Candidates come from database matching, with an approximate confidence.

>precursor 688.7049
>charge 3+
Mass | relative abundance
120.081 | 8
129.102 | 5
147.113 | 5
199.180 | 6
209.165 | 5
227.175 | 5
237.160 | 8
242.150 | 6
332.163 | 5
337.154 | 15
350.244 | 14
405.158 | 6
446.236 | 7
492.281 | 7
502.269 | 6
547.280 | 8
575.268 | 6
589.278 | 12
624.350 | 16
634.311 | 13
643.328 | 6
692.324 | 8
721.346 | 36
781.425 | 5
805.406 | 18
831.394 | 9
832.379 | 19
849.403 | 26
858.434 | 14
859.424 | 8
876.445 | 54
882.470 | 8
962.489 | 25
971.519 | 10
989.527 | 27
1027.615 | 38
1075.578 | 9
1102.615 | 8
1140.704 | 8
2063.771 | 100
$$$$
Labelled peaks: 147.113 (y1) | 446.236 (y4) | 547.280 (y5) | 634.311 (y6) | 721.346 (y7) | 849.403 (y8) | 962.489 (y9) | 1075.578 (y10) | 692.324 (b6) | 805.406 (b7) | 876.445 (b8) | 989.527 (b9) | 1102.615 (b10) | 129.102 (y1-H2O) | 831.394 (y8-H2O) | 832.379 (y8-NH3) | 858.434 (b8-H2O) | 859.424 (b8-NH3) | 971.519 (b9-H2O) | 199.180 (IL-CO internal) | 227.175 (IL internal) | 242.150 (LQ internal)
Top hit: QYASEILAILLQSSTGNQK (99%)
Mass error: +1.4 ppm
Protein match: Uncharacterized protein LOC107790976 (LOC107790976, A0A1S3ZVL8)
Position in protein: 237-255
Neutral mass: 2063.093 Da
Residues whose order the peaks leave open: Q1-I6, G16-Q18

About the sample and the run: Species: Nicotiana benthamiana. For digestion, trypsin was used. Where isotope peaks gave a fragment's charge, it was converted to its singly charged m/z.